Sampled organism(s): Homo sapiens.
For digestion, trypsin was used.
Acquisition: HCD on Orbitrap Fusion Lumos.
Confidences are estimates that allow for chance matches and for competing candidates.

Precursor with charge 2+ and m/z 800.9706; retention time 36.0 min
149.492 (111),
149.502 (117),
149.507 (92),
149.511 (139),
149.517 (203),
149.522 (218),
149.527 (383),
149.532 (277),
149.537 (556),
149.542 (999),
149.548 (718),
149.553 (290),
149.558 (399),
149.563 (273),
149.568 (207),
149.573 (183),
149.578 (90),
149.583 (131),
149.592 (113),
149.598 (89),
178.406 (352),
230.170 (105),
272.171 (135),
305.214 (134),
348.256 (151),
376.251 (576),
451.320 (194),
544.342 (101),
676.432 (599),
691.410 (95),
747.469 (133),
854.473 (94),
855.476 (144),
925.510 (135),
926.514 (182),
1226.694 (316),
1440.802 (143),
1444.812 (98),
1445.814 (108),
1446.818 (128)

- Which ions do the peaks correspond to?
  451.320 y1
676.432 y3
747.469 y4
376.251 b1
544.342 b3
691.410 b4
854.473 b5
925.510 b6
348.256 a1
305.214 cleaved tag

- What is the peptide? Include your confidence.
  [TMTpro]-APAFYAPQK[TMTpro]
Confidence: 0.99

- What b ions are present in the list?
  b1, b3, b4, b5 and b6.

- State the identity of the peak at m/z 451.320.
  m/z 451.320 is identified as y1, representing the last residue (K), charge 1+.

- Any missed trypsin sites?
  There are none.

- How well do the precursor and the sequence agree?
  Since the calculated m/z is 800.9708, the error works out to -0.2 ppm.